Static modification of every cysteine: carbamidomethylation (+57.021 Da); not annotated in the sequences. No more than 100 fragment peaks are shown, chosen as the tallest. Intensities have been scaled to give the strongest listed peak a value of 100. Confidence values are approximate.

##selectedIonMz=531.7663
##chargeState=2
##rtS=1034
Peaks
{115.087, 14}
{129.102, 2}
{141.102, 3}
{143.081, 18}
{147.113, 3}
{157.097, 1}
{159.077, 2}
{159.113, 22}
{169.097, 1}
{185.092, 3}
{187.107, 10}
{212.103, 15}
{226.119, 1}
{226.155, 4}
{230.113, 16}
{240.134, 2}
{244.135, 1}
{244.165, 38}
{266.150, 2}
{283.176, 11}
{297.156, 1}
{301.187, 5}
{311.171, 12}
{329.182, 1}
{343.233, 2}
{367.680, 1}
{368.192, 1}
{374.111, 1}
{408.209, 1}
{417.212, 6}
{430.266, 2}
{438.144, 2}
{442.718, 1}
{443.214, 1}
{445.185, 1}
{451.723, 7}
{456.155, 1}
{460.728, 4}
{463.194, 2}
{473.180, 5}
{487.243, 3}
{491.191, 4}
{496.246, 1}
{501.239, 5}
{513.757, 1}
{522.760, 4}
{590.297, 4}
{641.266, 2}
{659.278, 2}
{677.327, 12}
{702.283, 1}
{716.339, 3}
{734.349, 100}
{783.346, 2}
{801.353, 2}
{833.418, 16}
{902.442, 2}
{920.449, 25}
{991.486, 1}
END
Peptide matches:
- AASVGSCSVPK	confident, 99%
Calculated monoisotopic mass: 1061.5175 Da
Error: +0.5 ppm
Share of listed intensity explained: 87%
Backbone bonds with an ion: 10 of 10
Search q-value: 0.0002
Measured neutral mass: 1061.518 Da
Residues whose order the peaks leave open: none
Fragment annotation: 734.349 [y7+], 244.165 [y2+], 920.449 [y9+], 159.113 [internal SV-CO], 143.081 [b2+], 230.113 [b3+], 833.418 [y8+], 212.103 [b3-H2O+], 115.087 [a2+], 677.327 [y6+], 311.171 [b4-H2O+], 187.107 [internal SV], 451.723 [y9-H2O++], 417.212 [y8++], 301.187 [a4+], 590.297 [y5+], 522.760 [prec-H2O++], 460.728 [y9++], 226.155 [y2-H2O+], 716.339 [y7-H2O+], 147.113 [y1+], 487.243 [y10-H2O++], 430.266 [y4+], 129.102 [y1-H2O+], 801.353 [b9-H2O+], 343.233 [y3+], 159.077 [internal AS], 902.442 [y9-H2O+], 329.182 [b4+], 368.192 [b5-H2O+], 408.209 [y8-H2O++], 991.486 [y10+], 169.097 [internal SV-H2O], 702.283 [b8-H2O+], 367.680 [y7++], 157.097 [internal VG], 496.246 [y10++]

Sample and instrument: Conditions of this sample: run type: standard; material: synthetic tryptic peptide pool. The peptide ions were fragmented by HCD; the mass spectrometer was Orbitrap Fusion ETD. Source: synthetic peptides.